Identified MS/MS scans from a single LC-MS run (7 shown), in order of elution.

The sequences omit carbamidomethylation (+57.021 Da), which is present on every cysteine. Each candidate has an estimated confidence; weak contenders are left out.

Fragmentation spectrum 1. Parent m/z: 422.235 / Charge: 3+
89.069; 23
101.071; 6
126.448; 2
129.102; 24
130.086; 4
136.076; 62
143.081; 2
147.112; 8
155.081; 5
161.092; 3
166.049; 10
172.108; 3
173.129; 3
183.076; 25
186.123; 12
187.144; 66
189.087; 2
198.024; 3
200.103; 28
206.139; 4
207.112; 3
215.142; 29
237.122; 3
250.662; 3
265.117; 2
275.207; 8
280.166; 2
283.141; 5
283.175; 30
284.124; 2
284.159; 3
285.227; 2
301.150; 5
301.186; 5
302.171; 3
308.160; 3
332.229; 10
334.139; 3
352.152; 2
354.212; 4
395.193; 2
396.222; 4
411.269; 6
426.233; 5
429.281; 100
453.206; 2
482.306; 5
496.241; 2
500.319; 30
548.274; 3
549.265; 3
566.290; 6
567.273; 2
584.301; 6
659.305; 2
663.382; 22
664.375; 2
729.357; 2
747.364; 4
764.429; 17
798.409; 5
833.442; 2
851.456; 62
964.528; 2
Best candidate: AQTLSTYAPGKK
Chance of being right: 99%
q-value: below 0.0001 | From protein: 6-phosphogluconolactonase (SMACR_07732, A0A8S8ZMK4) | Measured neutral mass: 1263.683 Da
Fragment matches:
89.069; 23 (?)
101.071; 6 (Q immonium)
126.448; 2 (?)
129.102; 24 (y1-H2O)
130.086; 4 (y1-NH3)
136.076; 62 (Y immonium)
143.081; 2 (?)
147.112; 8 (y1)
155.081; 5 (PG internal)
161.092; 3 (ST-CO internal)
166.049; 10 (?)
172.108; 3 (a2)
173.129; 3 (?)
183.076; 25 (b2-NH3)
186.123; 12 (GK internal)
187.144; 66 (?)
189.087; 2 (ST internal)
198.024; 3 (?)
200.103; 28 (b2)
206.139; 4 (?)
207.112; 3 (?)
215.142; 29 (y4++)
237.122; 3 (TY-CO internal)
250.662; 3 (y5++)
265.117; 2 (TY internal)
275.207; 8 (y2)
280.166; 2 (?)
283.141; 5 (b3-H2O)
283.175; 30 (PGK internal)
284.124; 2 (b3-NH3)
284.159; 3 (TLS-H2O internal)
285.227; 2 (?)
301.150; 5 (b3)
301.186; 5 (?)
302.171; 3 (TLS internal)
308.160; 3 (?)
332.229; 10 (y3)
334.139; 3 (STY-H2O internal)
352.152; 2 (STY internal)
354.212; 4 (APGK internal)
395.193; 2 (?)
396.222; 4 (b4-H2O)
411.269; 6 (y4-H2O)
426.233; 5 (y8++)
429.281; 100 (y4)
453.206; 2 (?)
482.306; 5 (?)
496.241; 2 (?)
500.319; 30 (y5)
548.274; 3 (?)
549.265; 3 (?)
566.290; 6 (?)
567.273; 2 (?)
584.301; 6 (b6-H2O)
659.305; 2 (?)
663.382; 22 (y6)
664.375; 2 (?)
729.357; 2 (?)
747.364; 4 (b7-H2O)
764.429; 17 (y7)
798.409; 5 (?)
833.442; 2 (y8-H2O)
851.456; 62 (y8)
964.528; 2 (?)

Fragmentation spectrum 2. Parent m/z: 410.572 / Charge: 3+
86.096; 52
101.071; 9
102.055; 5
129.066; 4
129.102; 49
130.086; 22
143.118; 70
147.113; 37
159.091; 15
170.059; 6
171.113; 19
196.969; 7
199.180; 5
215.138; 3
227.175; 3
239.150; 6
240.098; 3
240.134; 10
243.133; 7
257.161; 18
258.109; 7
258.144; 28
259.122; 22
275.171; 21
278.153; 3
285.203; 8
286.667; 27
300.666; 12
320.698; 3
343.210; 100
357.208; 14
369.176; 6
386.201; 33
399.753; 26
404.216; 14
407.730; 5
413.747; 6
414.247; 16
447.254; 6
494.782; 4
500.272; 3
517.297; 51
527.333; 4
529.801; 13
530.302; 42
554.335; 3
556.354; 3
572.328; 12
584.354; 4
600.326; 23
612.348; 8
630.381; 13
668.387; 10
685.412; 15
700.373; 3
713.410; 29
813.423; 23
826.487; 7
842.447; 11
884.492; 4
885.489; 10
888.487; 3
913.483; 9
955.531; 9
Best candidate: RKEWLIEQK
Chance of being right: 99%
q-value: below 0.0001 | From protein: 6-phosphofructo-2-kinase domain-containing protein (SMACR_02421, A0A8S8ZI60) | Measured neutral mass: 1228.694 Da
Fragment matches:
86.096; 52 (L/I immonium)
101.071; 9 (Q immonium)
102.055; 5 (E immonium)
129.066; 4 (?)
129.102; 49 (y1-H2O)
130.086; 22 (y1-NH3)
143.118; 70 (?)
147.113; 37 (y1)
159.091; 15 (W immonium)
170.059; 6 (?)
171.113; 19 (?)
196.969; 7 (?)
199.180; 5 (LI-CO internal)
215.138; 3 (IE-CO internal)
227.175; 3 (LI internal)
239.150; 6 (?)
240.098; 3 (EQ-H2O internal)
240.134; 10 (?)
243.133; 7 (IE internal)
257.161; 18 (y2-H2O)
258.109; 7 (EQ internal)
258.144; 28 (y2-NH3)
259.122; 22 (?)
275.171; 21 (y2)
278.153; 3 (?)
285.203; 8 (b2)
286.667; 27 (?)
300.666; 12 (b4++)
320.698; 3 (?)
343.210; 100 (?)
357.208; 14 (b5++)
369.176; 6 (?)
386.201; 33 (y3-H2O)
399.753; 26 (?)
404.216; 14 (y3)
407.730; 5 (?)
413.747; 6 (b6++)
414.247; 16 (b3)
447.254; 6 (?)
494.782; 4 (?)
500.272; 3 (y4-NH3)
517.297; 51 (y4)
527.333; 4 (?)
529.801; 13 (?)
530.302; 42 (?)
554.335; 3 (?)
556.354; 3 (?)
572.328; 12 (a4)
584.354; 4 (?)
600.326; 23 (b4)
612.348; 8 (?)
630.381; 13 (y5)
668.387; 10 (?)
685.412; 15 (a5)
700.373; 3 (?)
713.410; 29 (b5)
813.423; 23 (?)
826.487; 7 (b6)
842.447; 11 (?)
884.492; 4 (?)
885.489; 10 (?)
888.487; 3 (?)
913.483; 9 (?)
955.531; 9 (b7)

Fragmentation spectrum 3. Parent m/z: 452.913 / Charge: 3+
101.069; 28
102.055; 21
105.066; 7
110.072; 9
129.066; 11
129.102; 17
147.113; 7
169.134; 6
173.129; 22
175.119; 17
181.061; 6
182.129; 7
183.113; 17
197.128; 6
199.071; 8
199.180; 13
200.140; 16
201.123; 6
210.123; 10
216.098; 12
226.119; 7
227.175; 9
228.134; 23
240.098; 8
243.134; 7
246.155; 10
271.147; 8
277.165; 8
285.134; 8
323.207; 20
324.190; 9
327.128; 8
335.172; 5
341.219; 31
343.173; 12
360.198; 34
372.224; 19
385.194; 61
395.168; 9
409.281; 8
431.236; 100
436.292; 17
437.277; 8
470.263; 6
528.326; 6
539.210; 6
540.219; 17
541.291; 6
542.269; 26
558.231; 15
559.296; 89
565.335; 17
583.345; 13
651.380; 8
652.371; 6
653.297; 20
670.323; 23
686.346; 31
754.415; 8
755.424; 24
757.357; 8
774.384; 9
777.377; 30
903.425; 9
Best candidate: QVLIESQQANAR
Chance of being right: 99%
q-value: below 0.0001 | From protein: Mitochondrial import inner membrane translocase subunit (SMACR_07077, A0A8S8ZHJ8) | Measured neutral mass: 1355.717 Da
Fragment matches:
101.069; 28 (a1)
102.055; 21 (E immonium)
105.066; 7 (?)
110.072; 9 (?)
129.066; 11 (?)
129.102; 17 (?)
147.113; 7 (?)
169.134; 6 (?)
173.129; 22 (?)
175.119; 17 (y1)
181.061; 6 (?)
182.129; 7 (?)
183.113; 17 (?)
197.128; 6 (?)
199.071; 8 (?)
199.180; 13 (LI-CO internal)
200.140; 16 (a2)
201.123; 6 (?)
210.123; 10 (b2-H2O)
216.098; 12 (SQ internal)
226.119; 7 (?)
227.175; 9 (LI internal)
228.134; 23 (b2)
240.098; 8 (?)
243.134; 7 (IE internal)
246.155; 10 (y2)
271.147; 8 (?)
277.165; 8 (?)
285.134; 8 (?)
323.207; 20 (b3-H2O)
324.190; 9 (b3-NH3)
327.128; 8 (?)
335.172; 5 (?)
341.219; 31 (b3)
343.173; 12 (y3-NH3)
360.198; 34 (y3)
372.224; 19 (?)
385.194; 61 (?)
395.168; 9 (?)
409.281; 8 (?)
431.236; 100 (y4)
436.292; 17 (b4-H2O)
437.277; 8 (b4-NH3)
470.263; 6 (?)
528.326; 6 (?)
539.210; 6 (?)
540.219; 17 (?)
541.291; 6 (?)
542.269; 26 (y5-NH3)
558.231; 15 (?)
559.296; 89 (y5)
565.335; 17 (b5-H2O)
583.345; 13 (b5)
651.380; 8 (?)
652.371; 6 (b6-H2O)
653.297; 20 (?)
670.323; 23 (y6-NH3)
686.346; 31 (?)
754.415; 8 (?)
755.424; 24 (?)
757.357; 8 (y7-NH3)
774.384; 9 (y7)
777.377; 30 (?)
903.425; 9 (y8)

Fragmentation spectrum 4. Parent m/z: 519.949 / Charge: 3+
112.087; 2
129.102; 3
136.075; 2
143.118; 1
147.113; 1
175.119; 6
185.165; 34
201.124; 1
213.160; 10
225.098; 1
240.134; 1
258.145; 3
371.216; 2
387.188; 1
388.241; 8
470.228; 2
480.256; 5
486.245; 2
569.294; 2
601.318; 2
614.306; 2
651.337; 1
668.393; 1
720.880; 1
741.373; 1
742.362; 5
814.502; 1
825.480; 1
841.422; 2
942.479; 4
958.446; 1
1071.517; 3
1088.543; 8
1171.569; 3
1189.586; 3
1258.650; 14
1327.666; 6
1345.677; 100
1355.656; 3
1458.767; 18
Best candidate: VLSGIETVQQDGRR
Chance of being right: 99%
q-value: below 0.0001 | From protein: UDP-N-acetylglucosamine transferase subunit ALG13 (ALG13, A0A8S9A156) | Measured neutral mass: 1556.825 Da
Fragment matches:
112.087; 2 (R-NH3 immonium)
129.102; 3 (?)
136.075; 2 (?)
143.118; 1 (?)
147.113; 1 (?)
175.119; 6 (y1)
185.165; 34 (a2)
201.124; 1 (LS internal)
213.160; 10 (b2)
225.098; 1 (?)
240.134; 1 (LSG-H2O internal)
258.145; 3 (LSG internal)
371.216; 2 (y3-NH3)
387.188; 1 (SGIE internal)
388.241; 8 (y3)
470.228; 2 (?)
480.256; 5 (y8++)
486.245; 2 (y4-NH3)
569.294; 2 (?)
601.318; 2 (y10++)
614.306; 2 (y5-NH3)
651.337; 1 (?)
668.393; 1 (?)
720.880; 1 (y13-H2O++)
741.373; 1 (y6-H2O)
742.362; 5 (y6-NH3)
814.502; 1 (?)
825.480; 1 (?)
841.422; 2 (y7-NH3)
942.479; 4 (y8-NH3)
958.446; 1 (?)
1071.517; 3 (y9-NH3)
1088.543; 8 (y9)
1171.569; 3 (?)
1189.586; 3 (?)
1258.650; 14 (y11)
1327.666; 6 (y12-H2O)
1345.677; 100 (y12)
1355.656; 3 (?)
1458.767; 18 (y13)

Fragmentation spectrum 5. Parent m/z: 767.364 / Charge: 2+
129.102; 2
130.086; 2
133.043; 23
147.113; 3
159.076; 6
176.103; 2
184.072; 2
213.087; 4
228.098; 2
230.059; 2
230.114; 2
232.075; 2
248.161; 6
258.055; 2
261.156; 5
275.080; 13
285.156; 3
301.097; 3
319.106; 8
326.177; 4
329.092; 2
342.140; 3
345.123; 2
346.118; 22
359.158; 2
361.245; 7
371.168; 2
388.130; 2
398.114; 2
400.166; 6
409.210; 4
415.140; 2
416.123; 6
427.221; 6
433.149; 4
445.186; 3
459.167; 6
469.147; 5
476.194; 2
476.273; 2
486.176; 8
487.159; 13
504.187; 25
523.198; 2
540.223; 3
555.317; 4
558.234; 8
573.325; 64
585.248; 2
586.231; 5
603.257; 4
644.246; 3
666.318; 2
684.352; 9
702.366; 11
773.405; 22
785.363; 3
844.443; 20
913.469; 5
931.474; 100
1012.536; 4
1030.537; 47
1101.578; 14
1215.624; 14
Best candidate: SACNAVSAAEPDLTK
Chance of being right: 99%
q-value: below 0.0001 | From protein: Dihydroxyacetone kinase (SMACR_07350, A0A8S8ZQ04) | Measured neutral mass: 1532.713 Da
Fragment matches:
129.102; 2 (y1-H2O)
130.086; 2 (y1-NH3)
133.043; 23 (C(cam) immonium)
147.113; 3 (y1)
159.076; 6 (b2)
176.103; 2 (?)
184.072; 2 (?)
213.087; 4 (PD internal)
228.098; 2 (?)
230.059; 2 (?)
230.114; 2 (SAA internal)
232.075; 2 (AC internal)
248.161; 6 (y2)
258.055; 2 (?)
261.156; 5 (?)
275.080; 13 (CN internal)
285.156; 3 (NAV internal)
301.097; 3 (b3-H2O)
319.106; 8 (b3)
326.177; 4 (?)
329.092; 2 (?)
342.140; 3 (?)
345.123; 2 (?)
346.118; 22 (ACN internal)
359.158; 2 (SAAE internal)
361.245; 7 (y3)
371.168; 2 (?)
388.130; 2 (?)
398.114; 2 (?)
400.166; 6 (?)
409.210; 4 (?)
415.140; 2 (b4-H2O)
416.123; 6 (b4-NH3)
427.221; 6 (PDLT internal)
433.149; 4 (b4)
445.186; 3 (CNAV internal)
459.167; 6 (?)
469.147; 5 (?)
476.194; 2 (a5)
476.273; 2 (y4)
486.176; 8 (b5-H2O)
487.159; 13 (b5-NH3)
504.187; 25 (b5)
523.198; 2 (?)
540.223; 3 (?)
555.317; 4 (y5-H2O)
558.234; 8 (?)
573.325; 64 (y5)
585.248; 2 (b6-H2O)
586.231; 5 (b6-NH3)
603.257; 4 (b6)
644.246; 3 (?)
666.318; 2 (?)
684.352; 9 (y6-H2O)
702.366; 11 (y6)
773.405; 22 (y7)
785.363; 3 (?)
844.443; 20 (y8)
913.469; 5 (y9-H2O)
931.474; 100 (y9)
1012.536; 4 (y10-H2O)
1030.537; 47 (y10)
1101.578; 14 (y11)
1215.624; 14 (y12)

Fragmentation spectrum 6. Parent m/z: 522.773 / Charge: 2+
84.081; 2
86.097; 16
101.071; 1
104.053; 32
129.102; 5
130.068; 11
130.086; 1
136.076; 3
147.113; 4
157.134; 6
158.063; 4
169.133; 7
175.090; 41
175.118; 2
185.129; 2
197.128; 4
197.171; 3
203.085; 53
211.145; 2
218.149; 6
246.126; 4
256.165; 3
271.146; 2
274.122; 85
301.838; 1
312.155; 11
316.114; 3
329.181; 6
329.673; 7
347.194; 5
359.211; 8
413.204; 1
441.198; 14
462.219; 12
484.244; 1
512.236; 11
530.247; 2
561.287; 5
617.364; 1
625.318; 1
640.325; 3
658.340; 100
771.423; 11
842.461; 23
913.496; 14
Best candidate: MAALPVDEAK
Chance of being right: 99%
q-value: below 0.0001 | From protein: SRP9 domain-containing protein (SMACR_02160, A0A8S8ZYP5) | Measured neutral mass: 1043.531 Da
Fragment matches:
84.081; 2 (K-NH3 immonium)
86.097; 16 (L/I immonium)
101.071; 1 (?)
104.053; 32 (M immonium)
129.102; 5 (y1-H2O)
130.068; 11 (?)
130.086; 1 (y1-NH3)
136.076; 3 (?)
147.113; 4 (y1)
157.134; 6 (AL-CO internal)
158.063; 4 (?)
169.133; 7 (PV-CO internal)
175.090; 41 (a2)
175.118; 2 (?)
185.129; 2 (AL internal)
197.128; 4 (PV internal)
197.171; 3 (?)
203.085; 53 (b2)
211.145; 2 (LP internal)
218.149; 6 (y2)
246.126; 4 (a3)
256.165; 3 (AAL internal)
271.146; 2 (?)
274.122; 85 (b3)
301.838; 1 (?)
312.155; 11 (PVD internal)
316.114; 3 (DEA internal)
329.181; 6 (y3-H2O)
329.673; 7 (y6++)
347.194; 5 (y3)
359.211; 8 (?)
413.204; 1 (?)
441.198; 14 (PVDE internal)
462.219; 12 (y4)
484.244; 1 (?)
512.236; 11 (PVDEA internal)
530.247; 2 (?)
561.287; 5 (y5)
617.364; 1 (?)
625.318; 1 (?)
640.325; 3 (y6-H2O)
658.340; 100 (y6)
771.423; 11 (y7)
842.461; 23 (y8)
913.496; 14 (y9)

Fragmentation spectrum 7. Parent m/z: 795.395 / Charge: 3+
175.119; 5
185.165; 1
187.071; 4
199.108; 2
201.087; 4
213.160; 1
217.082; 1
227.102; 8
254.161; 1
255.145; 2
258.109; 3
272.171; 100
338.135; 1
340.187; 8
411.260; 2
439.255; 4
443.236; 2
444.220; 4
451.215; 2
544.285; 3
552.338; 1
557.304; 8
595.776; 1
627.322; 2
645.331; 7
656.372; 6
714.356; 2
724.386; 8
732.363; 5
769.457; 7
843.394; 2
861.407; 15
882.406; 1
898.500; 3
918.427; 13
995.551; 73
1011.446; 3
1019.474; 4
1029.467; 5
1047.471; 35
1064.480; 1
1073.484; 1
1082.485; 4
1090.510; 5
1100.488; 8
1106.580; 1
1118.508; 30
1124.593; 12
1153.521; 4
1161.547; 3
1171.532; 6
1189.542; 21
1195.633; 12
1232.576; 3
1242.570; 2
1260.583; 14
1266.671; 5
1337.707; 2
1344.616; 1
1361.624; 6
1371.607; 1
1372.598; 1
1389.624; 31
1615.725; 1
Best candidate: RQGTTTSEGEAAAEPELVLGDPR
Chance of being right: 99%
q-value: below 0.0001 | From protein: Uncharacterized protein (SMACR_07956, A0A8S8ZUN1) | Measured neutral mass: 2383.163 Da
Fragment matches:
175.119; 5 (y1)
185.165; 1 (LV-CO internal)
187.071; 4 (EG internal)
199.108; 2 (EP-CO internal)
201.087; 4 (EA internal)
213.160; 1 (LV internal)
217.082; 1 (SE internal)
227.102; 8 (EP internal)
254.161; 1 (y2-H2O)
255.145; 2 (y2-NH3)
258.109; 3 (GEA internal)
272.171; 100 (y2)
338.135; 1 (?)
340.187; 8 (PEL internal)
411.260; 2 (?)
439.255; 4 (PELV internal)
443.236; 2 (b4)
444.220; 4 (y4)
451.215; 2 (?)
544.285; 3 (b5)
552.338; 1 (PELVL internal)
557.304; 8 (y5)
595.776; 1 (?)
627.322; 2 (b6-H2O)
645.331; 7 (b6)
656.372; 6 (y6)
714.356; 2 (b7-H2O)
724.386; 8 (?)
732.363; 5 (b7)
769.457; 7 (y7)
843.394; 2 (b8-H2O)
861.407; 15 (b8)
882.406; 1 (?)
898.500; 3 (y8)
918.427; 13 (b9)
995.551; 73 (y9)
1011.446; 3 (?)
1019.474; 4 (a10)
1029.467; 5 (b10-H2O)
1047.471; 35 (b10)
1064.480; 1 (?)
1073.484; 1 (?)
1082.485; 4 (?)
1090.510; 5 (a11)
1100.488; 8 (b11-H2O)
1106.580; 1 (y10-H2O)
1118.508; 30 (b11)
1124.593; 12 (y10)
1153.521; 4 (?)
1161.547; 3 (a12)
1171.532; 6 (b12-H2O)
1189.542; 21 (b12)
1195.633; 12 (y11)
1232.576; 3 (?)
1242.570; 2 (b13-H2O)
1260.583; 14 (b13)
1266.671; 5 (y12)
1337.707; 2 (y13)
1344.616; 1 (?)
1361.624; 6 (a14)
1371.607; 1 (b14-H2O)
1372.598; 1 (b14-NH3)
1389.624; 31 (b14)
1615.725; 1 (b16)

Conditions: This sample is of Sordaria macrospora origin. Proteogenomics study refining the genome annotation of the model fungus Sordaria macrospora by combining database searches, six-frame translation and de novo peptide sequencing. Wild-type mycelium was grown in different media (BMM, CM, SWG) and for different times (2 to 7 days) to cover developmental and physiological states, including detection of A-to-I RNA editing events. Experimental condition: strain: R19027 (wild type); genotype: wild type; genome: PRJNA391581; material: mycelium; time: 7 days; medium: BMM liquid medium; method: trypsin digestion, pH 8. Digestion was done with trypsin.